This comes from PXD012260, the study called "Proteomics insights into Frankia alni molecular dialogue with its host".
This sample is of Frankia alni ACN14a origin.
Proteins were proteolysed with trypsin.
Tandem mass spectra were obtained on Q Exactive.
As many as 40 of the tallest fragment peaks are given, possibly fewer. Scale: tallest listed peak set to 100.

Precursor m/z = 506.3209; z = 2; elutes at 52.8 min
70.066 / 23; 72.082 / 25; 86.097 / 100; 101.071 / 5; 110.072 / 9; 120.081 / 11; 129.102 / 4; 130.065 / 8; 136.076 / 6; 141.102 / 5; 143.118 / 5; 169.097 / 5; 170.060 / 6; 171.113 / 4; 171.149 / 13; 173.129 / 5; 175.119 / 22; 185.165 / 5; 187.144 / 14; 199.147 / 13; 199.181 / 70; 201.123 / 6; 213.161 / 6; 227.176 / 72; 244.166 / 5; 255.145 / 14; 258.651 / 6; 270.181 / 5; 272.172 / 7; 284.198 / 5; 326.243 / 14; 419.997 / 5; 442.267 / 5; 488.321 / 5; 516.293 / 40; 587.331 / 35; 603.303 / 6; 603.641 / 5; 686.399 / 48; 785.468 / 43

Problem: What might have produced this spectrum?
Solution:
1) LLVVAPFPR 99%

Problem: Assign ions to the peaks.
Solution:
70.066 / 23 P immonium; 72.082 / 25 V immonium; 86.097 / 100 L/I immonium; 101.071 / 5 ?; 110.072 / 9 ?; 120.081 / 11 F immonium; 129.102 / 4 ?; 130.065 / 8 ?; 136.076 / 6 ?; 141.102 / 5 int AP-CO; 143.118 / 5 int VA-CO; 169.097 / 5 int AP; 170.060 / 6 ?; 171.113 / 4 int VA; 171.149 / 13 ?; 173.129 / 5 ?; 175.119 / 22 y1; 185.165 / 5 int LV-CO; 187.144 / 14 ?; 199.147 / 13 ?; 199.181 / 70 a2; 201.123 / 6 ?; 213.161 / 6 int LV; 227.176 / 72 b2; 244.166 / 5 ?; 255.145 / 14 y2-NH3; 258.651 / 6 y4++; 270.181 / 5 int VVA; 272.172 / 7 y2; 284.198 / 5 ?; 326.243 / 14 b3; 419.997 / 5 ?; 442.267 / 5 ?; 488.321 / 5 ?; 516.293 / 40 y4; 587.331 / 35 y5; 603.303 / 6 ?; 603.641 / 5 ?; 686.399 / 48 y6; 785.468 / 43 y7

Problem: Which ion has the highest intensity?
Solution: m/z 86.097 is L/I immonium: the immonium ion of leucine or isoleucine.